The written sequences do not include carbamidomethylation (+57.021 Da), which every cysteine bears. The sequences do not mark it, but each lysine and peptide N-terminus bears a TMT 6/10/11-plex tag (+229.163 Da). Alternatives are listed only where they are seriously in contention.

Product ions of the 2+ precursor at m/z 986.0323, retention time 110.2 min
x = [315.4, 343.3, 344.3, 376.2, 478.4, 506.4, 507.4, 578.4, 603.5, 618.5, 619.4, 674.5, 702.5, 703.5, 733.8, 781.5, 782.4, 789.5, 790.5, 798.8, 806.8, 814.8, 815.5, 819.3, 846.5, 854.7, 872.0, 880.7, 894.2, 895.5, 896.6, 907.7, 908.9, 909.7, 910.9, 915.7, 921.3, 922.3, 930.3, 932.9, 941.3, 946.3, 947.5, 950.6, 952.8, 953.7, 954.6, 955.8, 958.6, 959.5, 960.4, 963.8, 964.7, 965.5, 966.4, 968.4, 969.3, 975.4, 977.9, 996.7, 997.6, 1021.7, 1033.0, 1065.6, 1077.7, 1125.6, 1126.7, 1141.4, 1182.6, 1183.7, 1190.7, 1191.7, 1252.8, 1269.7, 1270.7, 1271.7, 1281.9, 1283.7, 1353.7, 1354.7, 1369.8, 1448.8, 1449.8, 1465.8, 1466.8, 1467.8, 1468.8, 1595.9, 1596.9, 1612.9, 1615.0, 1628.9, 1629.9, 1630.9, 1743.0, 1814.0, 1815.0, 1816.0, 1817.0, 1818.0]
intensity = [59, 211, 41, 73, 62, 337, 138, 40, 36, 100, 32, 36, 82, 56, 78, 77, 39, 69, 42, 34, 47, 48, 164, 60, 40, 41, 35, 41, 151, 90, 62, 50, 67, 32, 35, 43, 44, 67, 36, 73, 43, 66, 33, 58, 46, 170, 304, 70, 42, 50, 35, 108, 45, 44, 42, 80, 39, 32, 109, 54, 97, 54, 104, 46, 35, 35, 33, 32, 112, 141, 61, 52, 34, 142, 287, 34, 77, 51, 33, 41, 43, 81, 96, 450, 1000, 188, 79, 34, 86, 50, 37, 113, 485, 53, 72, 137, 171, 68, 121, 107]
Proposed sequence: IYPVSGETNYNQK (confident, 99%)
Formula: C83[13C]8H141N19[15N]2O27 | Calculated mass: 1970.0515 Da | Error: -0.7 ppm | Bonds covered: 12 of 12 | Protein match: Immunoglobulin heavy variable V1-11 (Ighv1-11, A0A0A6YWI9) | Taxon: Mus musculus | Neutral mass: 1970.050 Da | Order not shown by the fragments: none
Annotation: 315.4 [a1]; 343.3 [b1]; 376.2 [y1]; 478.4 [a2]; 506.4 [b2]; 507.4 [b2 iso1]; 603.5 [b3]; 618.5 [y3]; 619.4 [y3 iso1]; 674.5 [a4]; 702.5 [b4]; 781.5 [y4]; 782.4 [y4 iso1]; 789.5 [b5]; 790.5 [b5 iso1]; 846.5 [b6]; 895.5 [y5]; 896.6 [y5 iso1]; 977.9 [precursor-NH3++]; 996.7 [y6]; 1125.6 [y7]; 1182.6 [y8]; 1190.7 [b9]; 1191.7 [b9 iso1]; 1269.7 [y9]; 1353.7 [b10]; 1448.8 [y11-NH3]; 1449.8 [b11-H2O]; 1465.8 [y11]; 1467.8 [b11]; 1468.8 [b11 iso1]; 1595.9 [b12]; 1628.9 [y12]

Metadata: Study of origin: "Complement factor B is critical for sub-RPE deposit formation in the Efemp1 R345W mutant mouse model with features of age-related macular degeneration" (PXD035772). Biological source: Mus musculus. Proteolytic enzyme: trypsin. Acquired on Orbitrap Fusion Lumos with CID. Fragment m/z values are accurate only to about 0.5.